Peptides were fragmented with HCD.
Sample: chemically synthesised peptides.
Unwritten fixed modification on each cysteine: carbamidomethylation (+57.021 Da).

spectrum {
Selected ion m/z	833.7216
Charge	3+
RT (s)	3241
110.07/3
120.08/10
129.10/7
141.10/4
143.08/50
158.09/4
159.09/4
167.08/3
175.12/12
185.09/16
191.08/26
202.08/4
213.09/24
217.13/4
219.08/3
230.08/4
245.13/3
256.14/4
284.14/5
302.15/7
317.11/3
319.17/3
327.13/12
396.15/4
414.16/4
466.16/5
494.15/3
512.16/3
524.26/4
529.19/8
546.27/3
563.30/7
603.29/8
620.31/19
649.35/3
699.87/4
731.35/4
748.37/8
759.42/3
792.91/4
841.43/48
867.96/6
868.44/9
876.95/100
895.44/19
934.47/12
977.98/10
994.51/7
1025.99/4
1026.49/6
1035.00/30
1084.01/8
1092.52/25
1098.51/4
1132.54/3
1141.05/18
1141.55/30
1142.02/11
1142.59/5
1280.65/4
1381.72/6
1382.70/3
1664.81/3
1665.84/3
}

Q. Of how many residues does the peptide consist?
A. Its length is 22 residues.

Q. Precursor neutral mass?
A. 2498.143 Da, obtained as 3 × (m/z − 1.00728).

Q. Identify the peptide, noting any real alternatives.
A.
1. SMPDNSDAPWTRFVFQGPFGSR | 0.99

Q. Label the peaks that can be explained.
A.
175.12: y1
319.17: y3
563.30: y5
620.31: y6
748.37: y7
895.44: y8
994.51: y9
649.35: y11^2
699.87: y12^2
792.91: y13^2
841.43: y14^2
876.95: y15^2
934.47: y16^2
977.98: y17^2
1035.00: y18^2
1092.52: y19^2
1141.05: y20^2
219.08: b2
158.09: y1-17
245.13: y2-17
302.15: y3-17
546.27: y5-17
603.29: y6-17
731.35: y7-17
1280.65: y11-17
868.44: y15-17^2
1025.99: y18-18^2
1026.49: y18-17^2
1084.01: y19-17^2
1132.54: y20-17^2
191.08: a2
185.09: internal-PD-28
202.08: internal-NS
213.09: internal-PD
230.08: internal-DN
256.14: internal-PW-28
284.14: internal-PW
317.11: internal-DNS
327.13: internal-PDN
414.16: internal-PDNS
529.19: internal-PDNSD
120.08: immonium F
159.09: immonium W
1141.55: y20^2 M+1

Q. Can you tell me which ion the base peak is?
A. The ion observed at m/z 876.95 is y15^2. It represents the last 15 residues (APWTRFVFQGPFGSR), charge 2+.

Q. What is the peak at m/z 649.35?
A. m/z 649.35 is identified as y11^2, representing the last 11 residues (RFVFQGPFGSR), charge 2+.